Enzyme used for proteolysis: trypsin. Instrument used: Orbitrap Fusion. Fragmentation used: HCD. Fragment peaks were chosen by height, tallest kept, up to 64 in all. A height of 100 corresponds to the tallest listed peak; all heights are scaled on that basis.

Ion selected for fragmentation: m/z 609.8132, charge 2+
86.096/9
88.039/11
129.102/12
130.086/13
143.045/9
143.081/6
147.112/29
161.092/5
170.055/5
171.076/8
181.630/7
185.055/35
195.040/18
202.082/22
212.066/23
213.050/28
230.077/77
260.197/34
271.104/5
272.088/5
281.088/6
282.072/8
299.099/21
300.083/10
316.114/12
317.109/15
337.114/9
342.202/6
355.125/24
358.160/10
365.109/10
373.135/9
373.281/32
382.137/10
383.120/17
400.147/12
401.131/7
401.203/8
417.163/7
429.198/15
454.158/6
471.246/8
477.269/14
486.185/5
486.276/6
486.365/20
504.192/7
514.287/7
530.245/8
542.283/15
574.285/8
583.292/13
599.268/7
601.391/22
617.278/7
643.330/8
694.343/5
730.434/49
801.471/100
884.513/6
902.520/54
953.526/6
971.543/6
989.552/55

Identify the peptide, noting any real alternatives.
{"DNSTAEDILLK": "confident, 99%"}

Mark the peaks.
  86.096 Imm-L/I
  88.039 a1
  129.102 y1-H2O
  130.086 y1-NH3
  147.112 y1
  202.082 a2
  212.066 b2-H2O
  213.050 b2-NH3
  230.077 b2
  260.197 y2
  299.099 b3-H2O
  300.083 b3-NH3
  316.114 internal-AED
  317.109 b3
  342.202 internal-DIL
  358.160 internal-EDI
  373.281 y3
  400.147 b4-H2O
  401.131 b4-NH3
  417.163 internal-TAED
  429.198 internal-AEDI
  471.246 internal-EDIL
  486.276 y9-H2O²⁺
  486.365 y4
  601.391 y5
  730.434 y6
  801.471 y7
  884.513 y8-H2O
  902.520 y8
  971.543 y9-H2O
  989.552 y9

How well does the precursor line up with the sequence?
The calculated m/z is 609.8142, so the error is -1.7 ppm.

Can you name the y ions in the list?
y1, y2, y3, y4, y5, y6, y7, y8 and y9.

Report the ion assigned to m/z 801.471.
m/z 801.471 is y7: the last 7 residues (AEDILLK), charge 1+.

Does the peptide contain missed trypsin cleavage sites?
No missed sites.